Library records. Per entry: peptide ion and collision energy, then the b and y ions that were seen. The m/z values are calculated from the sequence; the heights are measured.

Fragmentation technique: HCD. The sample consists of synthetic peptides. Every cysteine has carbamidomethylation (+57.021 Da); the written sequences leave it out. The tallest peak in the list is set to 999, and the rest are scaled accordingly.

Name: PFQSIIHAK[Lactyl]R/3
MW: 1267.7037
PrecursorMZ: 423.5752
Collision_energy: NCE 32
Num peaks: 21
175.1190 272 y1
223.6397 5 y3(2+)
245.1284 236 b2
292.1692 623 y4(2+)
348.7112 241 y5(2+)
373.1870 187 b3
375.2350 161 y2
405.2532 119 y6(2+)
412.2267 43 b7(2+)
446.2722 746 y3
448.7693 297 y7(2+)
460.2191 171 b4
512.7985 202 y8(2+)
573.3031 85 b5
583.3311 999 y4
586.3328 546 y9(2+)
686.3872 29 b6
696.4152 615 y5
809.4992 146 y6
896.5312 453 y7
1024.5898 26 y8

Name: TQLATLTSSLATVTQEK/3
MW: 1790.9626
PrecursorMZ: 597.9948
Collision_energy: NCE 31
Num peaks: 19
147.1128 602 y1
230.1135 999 b2
343.1976 547 b3
404.2140 400 y3
414.2347 212 b4
445.2531 30 y8(2+)
488.7691 59 y9(2+)
505.2617 553 y4
515.2824 195 b5
604.3301 384 y5
628.3665 136 b6
705.3777 770 y6
729.4141 69 b7
776.4149 837 y7
816.4462 105 b8
889.4989 167 y8
976.5309 244 y9
1016.5623 15 b10
1164.6107 41 y11

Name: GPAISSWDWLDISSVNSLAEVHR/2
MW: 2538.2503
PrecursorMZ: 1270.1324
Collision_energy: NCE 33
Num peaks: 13
155.0815 308 b2
175.1190 999 y1
226.1186 590 b3
312.1779 215 y2
339.2027 187 b4
426.2347 176 b5
611.3260 260 y5
925.4850 205 y8
1111.5854 433 y10
1198.6174 508 y11
1311.7015 314 y12
1426.7285 341 y13
1539.8125 250 y14

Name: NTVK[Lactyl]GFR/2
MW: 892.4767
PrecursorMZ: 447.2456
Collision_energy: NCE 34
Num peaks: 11
175.1190 767 y1
216.0979 194 b2
258.1448 41 b4(2+)
290.1661 56 y4(2+)
315.1663 25 b3
322.1874 44 y2
339.7003 31 y5(2+)
379.2088 566 y3
579.3250 999 y4
678.3933 638 y5
779.4410 93 y6

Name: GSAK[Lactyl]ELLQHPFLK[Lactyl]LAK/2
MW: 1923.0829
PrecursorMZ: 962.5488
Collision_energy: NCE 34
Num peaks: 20
147.1128 357 y1
216.0979 75 b3
218.1499 409 y2
331.2340 235 y3
416.2140 235 b4
531.3501 246 y4
545.2566 188 b5
644.4341 188 y5
658.3406 209 b6
771.4247 149 b7
791.5026 125 y6
888.5553 999 y7
1025.6143 323 y8
1036.5422 205 b9
1153.6729 156 y9
1266.7568 150 y10
1280.6633 105 b11
1379.8409 148 y11
1393.7474 111 b12
1508.8835 126 y12

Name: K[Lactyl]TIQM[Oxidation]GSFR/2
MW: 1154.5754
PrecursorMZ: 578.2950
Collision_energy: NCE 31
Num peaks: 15
175.1190 862 y1
302.1711 999 b2
322.1874 125 y2
409.2194 85 y3
415.2551 91 b3
466.2408 506 y4
491.2391 76 b8(2+)
543.3137 11 b4
613.2762 628 y5
690.3491 230 b5
741.3348 617 y6
747.3705 39 b6
854.4189 628 y7
955.4666 510 y8
981.4710 74 b8

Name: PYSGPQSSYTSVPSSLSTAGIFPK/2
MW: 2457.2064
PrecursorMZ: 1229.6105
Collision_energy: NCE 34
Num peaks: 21
147.1128 119 y1
244.1656 503 y2
261.1234 108 b2
348.1554 49 b3
391.2340 316 y3
405.1768 60 b4
561.3395 139 y5
630.2882 138 b6
632.3766 41 y6
717.3203 95 b7
733.4243 70 y7
804.3522 50 b8
820.4564 87 y8
967.4156 59 b9
1068.4633 45 b10
1204.6572 999 y12
1254.5637 117 b12
1303.7256 79 y13
1390.7577 98 y14
1491.8053 80 y15
1654.8687 60 y16

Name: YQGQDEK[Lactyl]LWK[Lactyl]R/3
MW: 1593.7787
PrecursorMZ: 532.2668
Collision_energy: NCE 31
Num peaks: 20
175.1190 321 y1
188.1212 9 y2(2+)
281.1608 94 y3(2+)
292.1292 201 b2
337.7029 55 y4(2+)
349.1506 36 b3
375.2350 332 y2
437.7609 27 y5(2+)
461.2010 36 b7(2+)
477.2092 74 b4
561.3143 999 y3
592.2361 125 b5
652.3357 20 y9(2+)
674.3984 575 y4
716.3650 8 y10(2+)
721.2787 82 b6
874.5145 112 y5
921.3948 27 b7
1003.5571 25 y6
1034.4789 3 b8

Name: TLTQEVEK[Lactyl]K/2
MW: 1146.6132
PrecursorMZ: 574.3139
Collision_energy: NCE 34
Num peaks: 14
147.1128 315 y1
215.1390 677 b2
316.1867 55 b3
347.2289 582 y2
416.7242 28 y6(2+)
467.2480 45 y7(2+)
476.2715 250 y3
573.2878 30 b5
575.3399 340 y4
704.3825 600 y5
801.3989 28 b7
832.4411 233 y6
933.4888 999 y7
1046.5729 30 y8

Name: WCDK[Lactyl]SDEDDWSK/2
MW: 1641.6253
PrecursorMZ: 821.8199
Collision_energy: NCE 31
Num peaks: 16
147.1128 511 y1
234.1448 999 y2
347.1172 22 b2
420.2242 547 y3
462.1442 1 b3
535.2511 401 y4
591.2515 98 y9(2+)
648.7650 33 y10(2+)
650.2780 301 y5
748.7672 123 b11(2+)
779.3206 524 y6
894.3476 456 y7
981.3796 848 y8
993.3618 4 b7
1181.4957 272 y9
1296.5226 628 y10

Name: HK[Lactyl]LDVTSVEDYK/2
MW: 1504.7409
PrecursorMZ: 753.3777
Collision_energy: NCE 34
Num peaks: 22
147.1128 429 y1
310.1761 647 y2
338.1823 999 b2
383.7083 28 b6(2+)
425.2031 192 y3
451.2664 108 b3
554.2457 232 y4
566.2933 224 b4
653.3141 88 y5
665.3617 204 b5
740.3461 141 y6
766.4094 101 b6
841.3938 177 y7
853.4414 121 b7
940.4622 123 y8
952.5098 63 b8
1055.4891 210 y9
1081.5524 56 b9
1168.5732 510 y10
1196.5793 268 b10
1359.6427 43 b11
1368.6893 210 y11

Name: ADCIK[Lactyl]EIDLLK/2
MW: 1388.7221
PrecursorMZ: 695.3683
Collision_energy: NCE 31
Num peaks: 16
147.1128 808 y1
187.0713 342 b2
260.1969 340 y2
373.2809 269 y3
460.1860 98 b4
465.7790 45 y7(2+)
488.3079 195 y4
522.3210 100 y8(2+)
601.3920 104 y5
622.3156 78 b10(2+)
660.3021 103 b5
730.4345 491 y6
789.3447 80 b6
930.5506 999 y7
1043.6346 168 y8
1243.6239 22 b10